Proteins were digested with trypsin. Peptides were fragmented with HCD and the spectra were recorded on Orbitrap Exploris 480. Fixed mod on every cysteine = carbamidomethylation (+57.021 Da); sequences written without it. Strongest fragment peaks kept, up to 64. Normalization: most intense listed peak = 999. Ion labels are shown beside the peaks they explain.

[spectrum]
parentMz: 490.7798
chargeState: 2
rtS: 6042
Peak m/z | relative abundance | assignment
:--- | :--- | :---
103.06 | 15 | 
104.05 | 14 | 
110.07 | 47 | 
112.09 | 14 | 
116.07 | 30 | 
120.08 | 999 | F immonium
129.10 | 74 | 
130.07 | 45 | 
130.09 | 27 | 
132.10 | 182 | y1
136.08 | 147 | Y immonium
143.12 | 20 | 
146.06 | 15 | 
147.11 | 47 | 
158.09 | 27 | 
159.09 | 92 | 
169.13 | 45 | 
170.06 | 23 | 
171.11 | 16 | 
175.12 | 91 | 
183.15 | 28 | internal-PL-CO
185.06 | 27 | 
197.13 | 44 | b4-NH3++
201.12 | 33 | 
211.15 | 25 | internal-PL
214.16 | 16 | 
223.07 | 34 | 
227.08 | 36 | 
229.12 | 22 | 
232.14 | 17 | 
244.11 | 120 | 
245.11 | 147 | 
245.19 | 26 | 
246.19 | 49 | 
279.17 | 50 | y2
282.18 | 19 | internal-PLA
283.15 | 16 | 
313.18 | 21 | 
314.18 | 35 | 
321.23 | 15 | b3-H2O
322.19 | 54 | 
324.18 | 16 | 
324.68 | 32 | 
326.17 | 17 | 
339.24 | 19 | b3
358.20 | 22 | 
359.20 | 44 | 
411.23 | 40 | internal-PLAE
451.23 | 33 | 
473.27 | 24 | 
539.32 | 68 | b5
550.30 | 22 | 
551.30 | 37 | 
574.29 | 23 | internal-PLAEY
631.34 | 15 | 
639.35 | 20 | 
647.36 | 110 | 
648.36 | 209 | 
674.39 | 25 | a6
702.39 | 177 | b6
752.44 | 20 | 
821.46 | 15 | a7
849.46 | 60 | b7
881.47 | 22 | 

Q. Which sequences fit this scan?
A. KPLAEYFL (0.95)

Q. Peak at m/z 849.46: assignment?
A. The ion b7 gives the peak at m/z 849.46; it corresponds to the first 7 residues (KPLAEYF), charge 1+.